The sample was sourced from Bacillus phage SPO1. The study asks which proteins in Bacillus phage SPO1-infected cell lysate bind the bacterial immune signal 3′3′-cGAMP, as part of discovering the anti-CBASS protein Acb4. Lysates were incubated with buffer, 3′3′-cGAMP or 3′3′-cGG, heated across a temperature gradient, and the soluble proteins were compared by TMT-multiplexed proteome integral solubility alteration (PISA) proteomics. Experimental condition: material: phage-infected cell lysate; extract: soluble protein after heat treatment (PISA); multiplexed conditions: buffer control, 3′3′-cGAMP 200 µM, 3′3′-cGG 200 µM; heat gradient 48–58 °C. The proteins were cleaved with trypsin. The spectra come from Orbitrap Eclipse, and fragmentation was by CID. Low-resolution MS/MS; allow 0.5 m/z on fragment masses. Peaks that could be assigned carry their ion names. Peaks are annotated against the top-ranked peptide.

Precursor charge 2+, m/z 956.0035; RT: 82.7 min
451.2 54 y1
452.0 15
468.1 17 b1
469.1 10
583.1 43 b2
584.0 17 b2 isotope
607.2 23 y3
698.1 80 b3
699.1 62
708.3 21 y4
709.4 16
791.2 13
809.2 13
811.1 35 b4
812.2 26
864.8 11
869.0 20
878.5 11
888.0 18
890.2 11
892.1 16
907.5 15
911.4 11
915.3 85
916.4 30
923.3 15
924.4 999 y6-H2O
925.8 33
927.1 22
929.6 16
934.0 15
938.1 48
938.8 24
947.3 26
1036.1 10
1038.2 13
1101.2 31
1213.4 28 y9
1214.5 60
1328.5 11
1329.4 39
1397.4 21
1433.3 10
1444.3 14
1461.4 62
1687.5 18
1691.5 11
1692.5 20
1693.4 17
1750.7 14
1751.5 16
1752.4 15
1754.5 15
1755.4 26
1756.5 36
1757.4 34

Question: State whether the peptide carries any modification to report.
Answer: Reportable modification: yes; a TMTpro tag on the N-terminus, oxidation on M8 and a TMTpro tag on K12.

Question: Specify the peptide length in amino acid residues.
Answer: 12 residues.

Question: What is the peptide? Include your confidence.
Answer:
#1 [TMTpro]-YDDIGTSM[Oxidation]TGVK[TMTpro] (confident, 99%)

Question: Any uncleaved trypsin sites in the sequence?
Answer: None present.

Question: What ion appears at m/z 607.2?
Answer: The signal at m/z 607.2 corresponds to y3, namely the last 3 residues (GVK), charge 1+.

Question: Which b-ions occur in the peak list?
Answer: b1, b2, b3 and b4.